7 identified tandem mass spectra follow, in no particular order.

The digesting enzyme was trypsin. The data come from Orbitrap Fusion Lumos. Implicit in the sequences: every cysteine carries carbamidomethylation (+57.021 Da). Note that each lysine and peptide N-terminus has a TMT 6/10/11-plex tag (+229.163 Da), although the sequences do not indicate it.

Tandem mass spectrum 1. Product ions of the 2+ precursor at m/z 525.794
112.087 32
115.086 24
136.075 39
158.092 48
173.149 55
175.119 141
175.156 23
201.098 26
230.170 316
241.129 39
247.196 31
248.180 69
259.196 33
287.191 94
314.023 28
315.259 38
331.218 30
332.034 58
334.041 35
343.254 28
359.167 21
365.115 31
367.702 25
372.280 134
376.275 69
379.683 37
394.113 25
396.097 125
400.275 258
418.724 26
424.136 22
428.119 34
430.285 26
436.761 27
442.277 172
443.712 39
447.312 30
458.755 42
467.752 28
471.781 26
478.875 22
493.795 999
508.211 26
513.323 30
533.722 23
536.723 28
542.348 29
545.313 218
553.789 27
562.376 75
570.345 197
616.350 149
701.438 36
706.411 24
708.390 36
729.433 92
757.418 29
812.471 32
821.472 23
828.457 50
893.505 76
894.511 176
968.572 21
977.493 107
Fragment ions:
* 175.119 = y1
* 331.218 = b1
* 430.285 = b2
* 545.313 = b3
* 616.350 = b4
* 729.433 = b5
* 158.092 = y1-NH3
* 442.277 = y4-CH4SO
* 812.471 = b6-CH4SO
* 701.438 = a5
* 493.795 = precursor-CH4SO 2+
* 112.087 = imm R-NH3
* 230.170 = tag ion
Putative peptide: TVDALM[+15.9949]R [90%]
Molecular formula: C41[13C]4H80N11[15N]O14S; Theoretical neutral mass: 1049.5742 Da

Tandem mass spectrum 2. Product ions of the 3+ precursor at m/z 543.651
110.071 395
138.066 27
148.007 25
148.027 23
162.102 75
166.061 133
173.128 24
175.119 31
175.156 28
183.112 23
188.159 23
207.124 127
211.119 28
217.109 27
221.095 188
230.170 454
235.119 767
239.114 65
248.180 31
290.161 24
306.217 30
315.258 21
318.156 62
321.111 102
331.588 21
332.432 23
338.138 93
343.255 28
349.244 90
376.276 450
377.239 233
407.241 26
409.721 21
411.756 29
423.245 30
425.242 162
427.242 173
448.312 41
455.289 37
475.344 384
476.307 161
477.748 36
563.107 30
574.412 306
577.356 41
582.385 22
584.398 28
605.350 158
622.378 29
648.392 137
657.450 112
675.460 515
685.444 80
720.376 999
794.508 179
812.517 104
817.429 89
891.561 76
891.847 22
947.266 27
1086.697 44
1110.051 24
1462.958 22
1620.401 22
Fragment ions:
* 376.276 = y1
* 475.344 = y2
* 574.412 = y3
* 675.460 = y4
* 812.517 = y5
* 455.289 = y6 2+
* 377.239 = b1
* 476.307 = b2
* 605.350 = b3
* 720.376 = b4
* 817.429 = b5
* 477.748 = b6 2+
* 657.450 = y4-H2O
* 794.508 = y5-H2O
* 891.561 = y6-H2O
* 349.244 = a1
* 448.312 = a2
* 577.356 = a3
* 207.124 = int. PH-CO
* 211.119 = int. HT-CO
* 235.119 = int. PH
* 239.114 = int. HT
* 110.071 = imm H
* 230.170 = tag ion
Putative peptide: FVEDPHTVVK [99%]
Molecular formula: C70[13C]8H123N15[15N]2O20; Theoretical neutral mass: 1627.9339 Da

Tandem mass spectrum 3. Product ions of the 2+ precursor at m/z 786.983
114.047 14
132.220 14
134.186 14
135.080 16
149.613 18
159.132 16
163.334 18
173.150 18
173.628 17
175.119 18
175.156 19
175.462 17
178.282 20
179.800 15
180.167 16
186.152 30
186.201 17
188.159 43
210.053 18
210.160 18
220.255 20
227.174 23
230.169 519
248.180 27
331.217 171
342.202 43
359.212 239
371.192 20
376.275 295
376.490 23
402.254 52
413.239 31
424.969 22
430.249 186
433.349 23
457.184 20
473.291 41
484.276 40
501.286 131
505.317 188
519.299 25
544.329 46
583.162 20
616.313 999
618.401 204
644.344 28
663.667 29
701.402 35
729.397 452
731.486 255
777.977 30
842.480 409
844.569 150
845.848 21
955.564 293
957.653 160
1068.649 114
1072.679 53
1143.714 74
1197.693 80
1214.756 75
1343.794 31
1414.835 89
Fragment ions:
* 376.275 = y1
* 505.317 = y2
* 618.401 = y3
* 731.486 = y4
* 844.569 = y5
* 957.653 = y6
* 1072.679 = y7
* 1143.714 = y8
* 1214.756 = y9
* 359.212 = b1
* 430.249 = b2
* 501.286 = b3
* 616.313 = b4
* 729.397 = b5
* 842.480 = b6
* 955.564 = b7
* 1068.649 = b8
* 1197.693 = b9
* 331.217 = a1
* 402.254 = a2
* 473.291 = a3
* 701.402 = a5
* 777.977 = precursor-H2O 2+
* 227.174 = int. II
* 342.202 = int. DII
* 371.192 = int. AADI
* 413.239 = int. ADII
* 230.169 = tag ion
Putative peptide: EAADIILLEK [99%]
Molecular formula: C66[13C]8H127N13[15N]2O21; Theoretical neutral mass: 1571.9540 Da

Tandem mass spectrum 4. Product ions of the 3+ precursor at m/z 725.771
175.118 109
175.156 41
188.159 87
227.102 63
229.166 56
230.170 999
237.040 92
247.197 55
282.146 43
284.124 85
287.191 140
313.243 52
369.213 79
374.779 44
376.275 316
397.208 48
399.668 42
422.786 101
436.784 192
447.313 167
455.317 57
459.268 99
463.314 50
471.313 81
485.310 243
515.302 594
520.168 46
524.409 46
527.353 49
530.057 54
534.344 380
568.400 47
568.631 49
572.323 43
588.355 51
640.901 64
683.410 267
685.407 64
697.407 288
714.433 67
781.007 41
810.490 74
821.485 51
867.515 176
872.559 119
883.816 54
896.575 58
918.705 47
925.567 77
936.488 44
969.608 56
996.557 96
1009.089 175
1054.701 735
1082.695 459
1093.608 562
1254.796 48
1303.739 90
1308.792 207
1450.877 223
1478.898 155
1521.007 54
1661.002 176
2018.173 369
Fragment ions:
* 376.275 = y1
* 447.313 = y2
* 534.344 = y3
* 697.407 = y4
* 810.490 = y5
* 867.515 = y6
* 996.557 = y7
* 1093.608 = y8
* 1303.739 = y10
* 1661.002 = y11
* 287.191 = b1
* 515.302 = b3
* 872.559 = b4
* 436.784 = b4 2+
* 969.608 = b5
* 485.310 = b5 2+
* 1082.695 = b6
* 1308.792 = b8
* 683.410 = b9 2+
* 1478.898 = b10
* 821.485 = b11 2+
* 1054.701 = a6
* 227.102 = int. PE
* 284.124 = int. PEG
* 397.208 = int. IPEG
* 455.317 = int. KP
* 568.400 = int. KPI
* 230.170 = tag ion
Putative peptide: GIDKPIPEGLYSAK [99%]
Molecular formula: C92[13C]12H170N19[15N]3O27; Theoretical neutral mass: 2174.2919 Da

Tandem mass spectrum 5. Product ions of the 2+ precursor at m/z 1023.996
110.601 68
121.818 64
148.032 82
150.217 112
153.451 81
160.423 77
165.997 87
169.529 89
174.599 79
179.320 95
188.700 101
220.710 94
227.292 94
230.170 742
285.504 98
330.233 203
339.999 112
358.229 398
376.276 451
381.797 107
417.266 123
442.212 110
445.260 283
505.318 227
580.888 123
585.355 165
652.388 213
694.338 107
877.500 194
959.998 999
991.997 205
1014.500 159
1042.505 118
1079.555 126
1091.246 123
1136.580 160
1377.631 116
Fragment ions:
* 376.276 = y1
* 505.318 = y2
* 652.388 = y3
* 358.229 = b1
* 445.260 = b2
* 877.500 = y6-CH4SO
* 1079.555 = y8-CH4SO
* 1042.505 = b8-CH4SO
* 330.233 = a1
* 417.266 = a2
* 991.997 = precursor-CH4SO 2+
* 230.170 = tag ion
Putative peptide: QSPNTM[+15.9949]SDM[+15.9949]AAFEK [90%]
Molecular formula: C80[13C]8H141N19[15N]2O30S2; Theoretical neutral mass: 2045.9804 Da

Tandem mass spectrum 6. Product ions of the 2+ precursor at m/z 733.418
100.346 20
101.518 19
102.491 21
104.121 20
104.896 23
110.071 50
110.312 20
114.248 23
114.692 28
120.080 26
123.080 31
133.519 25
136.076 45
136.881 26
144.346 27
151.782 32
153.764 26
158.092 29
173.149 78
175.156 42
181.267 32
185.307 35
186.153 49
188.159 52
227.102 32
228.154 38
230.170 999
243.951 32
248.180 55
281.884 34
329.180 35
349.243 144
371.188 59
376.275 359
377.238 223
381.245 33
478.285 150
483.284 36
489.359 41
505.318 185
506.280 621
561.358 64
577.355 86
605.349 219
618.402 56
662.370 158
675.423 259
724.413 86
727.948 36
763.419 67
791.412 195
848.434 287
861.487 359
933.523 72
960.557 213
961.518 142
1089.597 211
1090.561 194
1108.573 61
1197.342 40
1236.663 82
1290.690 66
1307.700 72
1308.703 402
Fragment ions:
* 376.275 = y1
* 505.318 = y2
* 618.402 = y3
* 675.423 = y4
* 861.487 = y6
* 960.557 = y7
* 1089.597 = y8
* 377.238 = b1
* 506.280 = b2
* 605.349 = b3
* 662.370 = b4
* 791.412 = b5
* 848.434 = b6
* 961.518 = b7
* 1090.561 = b8
* 349.243 = a1
* 478.285 = a2
* 577.355 = a3
* 763.419 = a5
* 933.523 = a7
* 724.413 = precursor-H2O 2+
* 120.080 = imm F
* 230.170 = tag ion
Putative peptide: FEVGEGIEK [99%]
Molecular formula: C61[13C]8H110N12[15N]2O20; Theoretical neutral mass: 1464.8230 Da

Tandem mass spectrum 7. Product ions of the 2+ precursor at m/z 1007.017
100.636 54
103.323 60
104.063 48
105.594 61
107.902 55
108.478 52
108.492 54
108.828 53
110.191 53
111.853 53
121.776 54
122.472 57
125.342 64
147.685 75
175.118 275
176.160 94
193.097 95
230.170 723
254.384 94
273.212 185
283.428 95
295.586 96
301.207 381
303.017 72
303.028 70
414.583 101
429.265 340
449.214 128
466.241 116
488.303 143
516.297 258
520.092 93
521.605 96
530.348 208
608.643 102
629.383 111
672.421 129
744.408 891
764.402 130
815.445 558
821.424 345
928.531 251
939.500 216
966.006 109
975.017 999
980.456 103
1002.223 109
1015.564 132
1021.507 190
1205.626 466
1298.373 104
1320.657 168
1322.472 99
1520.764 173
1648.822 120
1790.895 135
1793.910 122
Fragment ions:
* 175.118 = y1
* 466.241 = y4
* 764.402 = y7
* 301.207 = b1
* 429.265 = b2
* 516.297 = b3
* 629.383 = b4
* 744.408 = b5
* 815.445 = b6
* 928.531 = b7
* 1015.564 = b8
* 1320.657 = b11
* 449.214 = y4-NH3
* 980.456 = y9-H2O
* 1021.507 = y10-CH4SO
* 1205.626 = y12-CH4SO
* 1520.764 = y15-CH4SO
* 1648.822 = y16-CH4SO
* 273.212 = a1
* 488.303 = a3
* 975.017 = precursor-CH4SO 2+
* 230.170 = tag ion
Putative peptide: AQSLDALSSM[+15.9949]ANIAGYR [99%]
Molecular formula: C82[13C]4H142N23[15N]O29S; Theoretical neutral mass: 2012.0200 Da